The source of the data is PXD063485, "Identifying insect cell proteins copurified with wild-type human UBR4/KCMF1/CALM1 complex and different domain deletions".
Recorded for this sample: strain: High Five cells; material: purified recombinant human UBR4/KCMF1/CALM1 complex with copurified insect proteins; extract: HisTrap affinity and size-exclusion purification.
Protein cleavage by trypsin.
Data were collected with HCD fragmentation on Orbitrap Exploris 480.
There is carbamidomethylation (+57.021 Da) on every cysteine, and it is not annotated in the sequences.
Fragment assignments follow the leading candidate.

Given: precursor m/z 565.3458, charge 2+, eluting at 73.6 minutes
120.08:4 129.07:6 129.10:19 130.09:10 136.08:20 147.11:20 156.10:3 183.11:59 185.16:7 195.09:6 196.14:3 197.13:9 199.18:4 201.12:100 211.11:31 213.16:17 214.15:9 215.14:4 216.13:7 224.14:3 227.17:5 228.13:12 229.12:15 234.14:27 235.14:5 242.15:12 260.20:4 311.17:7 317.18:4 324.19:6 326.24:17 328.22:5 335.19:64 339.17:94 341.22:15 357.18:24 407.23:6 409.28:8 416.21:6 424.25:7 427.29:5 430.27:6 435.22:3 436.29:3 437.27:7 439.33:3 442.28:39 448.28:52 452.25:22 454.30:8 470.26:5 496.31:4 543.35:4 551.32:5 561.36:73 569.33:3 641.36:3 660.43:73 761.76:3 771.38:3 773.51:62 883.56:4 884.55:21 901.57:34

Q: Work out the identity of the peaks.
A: y(1) +K (147.11), y(2) +S (234.14), y(3) +T (335.19), y(4) +I (448.28), y(5) +I (561.36), y(6) +V (660.43), y(7) +L (773.51), y(8) +Q (901.57), b(2) +EV (229.12), b(3) +Q (357.18), b(4) +L (470.26), b(5) +V (569.33), y(1)-H2O (129.10), y(1)-NH3 (130.09), y(2)-H2O (216.13), y(3)-H2O (317.18), y(4)-H2O (430.27), y(5)-H2O (543.35), y(8)-H2O (883.56), y(8)-NH3 (884.55), y(8)-H2O²⁺ (442.28), b(2)-H2O (211.11), b(3)-H2O (339.17), b(4)-H2O (452.25), b(5)-H2O (551.32), a(2) (201.12), internal LV-CO (185.16), internal IT-H2O (197.13), internal II-CO (199.18), internal LV (213.16), internal QL-CO (214.15), internal IT (215.14), internal II (227.17), internal VQ (228.13), internal QL (242.15), internal LVI (326.24), internal IIT (328.22), internal VQL (341.22), internal VIIT (427.29), internal LVII (439.33), internal QLVI (454.30)

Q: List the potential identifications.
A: EVQLVIITSK [0.99]